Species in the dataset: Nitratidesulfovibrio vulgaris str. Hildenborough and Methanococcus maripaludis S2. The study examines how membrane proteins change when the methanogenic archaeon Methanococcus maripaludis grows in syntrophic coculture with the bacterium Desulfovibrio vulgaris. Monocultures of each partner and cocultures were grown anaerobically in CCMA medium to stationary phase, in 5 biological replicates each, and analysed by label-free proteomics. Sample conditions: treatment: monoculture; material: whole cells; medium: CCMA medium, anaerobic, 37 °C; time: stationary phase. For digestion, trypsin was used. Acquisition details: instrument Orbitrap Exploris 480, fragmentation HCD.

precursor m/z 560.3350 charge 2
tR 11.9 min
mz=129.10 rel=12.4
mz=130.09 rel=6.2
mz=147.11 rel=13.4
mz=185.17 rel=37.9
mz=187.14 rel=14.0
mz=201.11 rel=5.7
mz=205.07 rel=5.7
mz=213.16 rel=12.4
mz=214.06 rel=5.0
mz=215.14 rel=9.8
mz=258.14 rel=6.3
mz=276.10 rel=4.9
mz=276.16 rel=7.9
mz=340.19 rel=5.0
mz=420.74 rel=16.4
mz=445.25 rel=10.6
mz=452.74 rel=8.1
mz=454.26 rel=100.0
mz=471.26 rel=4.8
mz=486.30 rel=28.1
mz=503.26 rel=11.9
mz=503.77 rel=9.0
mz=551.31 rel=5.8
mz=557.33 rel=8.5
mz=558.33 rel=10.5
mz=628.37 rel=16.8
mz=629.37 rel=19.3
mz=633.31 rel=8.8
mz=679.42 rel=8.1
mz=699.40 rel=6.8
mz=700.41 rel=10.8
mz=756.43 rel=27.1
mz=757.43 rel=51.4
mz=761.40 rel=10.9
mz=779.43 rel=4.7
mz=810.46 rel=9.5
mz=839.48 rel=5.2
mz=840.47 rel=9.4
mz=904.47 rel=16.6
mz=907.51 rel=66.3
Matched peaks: 147.11 [y1 +K]; 679.42 [y5]; 810.46 [y6 +M]; 907.51 [y7 +P]; 454.26 [y7++]; 213.16 [b2 +IV]; 129.10 [y1-H2O]; 130.09 [y1-NH3]; 445.25 [y7-H2O++]; 185.17 [a2]; 258.14 [int. KE]; 633.31 [int. PMKEF]; 761.40 [int. PMKEFK]
Candidates, best first:
  IVPMKEFKK (99%)
Modified residues: none | Theoretical neutral mass: 1118.6522 Da | Precursor error: +2.9 ppm | Bonds covered: 4 of 8 | Taxon: Methanococcus maripaludis | Observed mass: 1118.655 Da